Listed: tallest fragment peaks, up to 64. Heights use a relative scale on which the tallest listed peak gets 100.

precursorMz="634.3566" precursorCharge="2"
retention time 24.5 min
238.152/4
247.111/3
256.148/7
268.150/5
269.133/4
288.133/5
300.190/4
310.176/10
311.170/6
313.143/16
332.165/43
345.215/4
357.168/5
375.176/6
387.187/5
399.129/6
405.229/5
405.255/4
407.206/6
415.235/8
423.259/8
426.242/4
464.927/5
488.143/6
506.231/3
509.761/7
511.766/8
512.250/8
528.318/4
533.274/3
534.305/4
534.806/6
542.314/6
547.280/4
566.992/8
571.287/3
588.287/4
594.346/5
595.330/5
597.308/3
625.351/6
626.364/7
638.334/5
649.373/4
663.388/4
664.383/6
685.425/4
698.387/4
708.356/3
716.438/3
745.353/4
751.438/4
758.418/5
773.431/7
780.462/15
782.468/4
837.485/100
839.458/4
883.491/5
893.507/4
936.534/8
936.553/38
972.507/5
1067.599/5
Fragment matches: 310.18 [y2+] | 332.17 [b3+] | 415.24 [int(GFPL)] | 423.26 [y3+] | 534.31 [y9++] | 625.35 [parent-H2O++] | 780.46 [y6+] | 837.49 [y7+] | 936.55 [y8+] | 1067.60 [y9+]
Peptide candidates:
- LSMVGFPLLYK (prob. 99%)
Chemical formula: C62H98N12O14S | Explained intensity: 46% | Bond coverage: 6 of 10 | Taxon: Saccharomyces cerevisiae | Neutral mass: 1266.699 Da | Residues whose order the peaks leave open: L1-S2, F6-L8, Y10-K11

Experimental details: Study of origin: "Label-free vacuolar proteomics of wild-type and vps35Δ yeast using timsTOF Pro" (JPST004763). Material from Saccharomyces cerevisiae was analysed. Conditions of this sample: strain: BY4741; material: isolated vacuoles; genotype: vps35 deletion; time: stationary phase. enzyme=trypsin. MS/MS acquired on timsTOF Pro.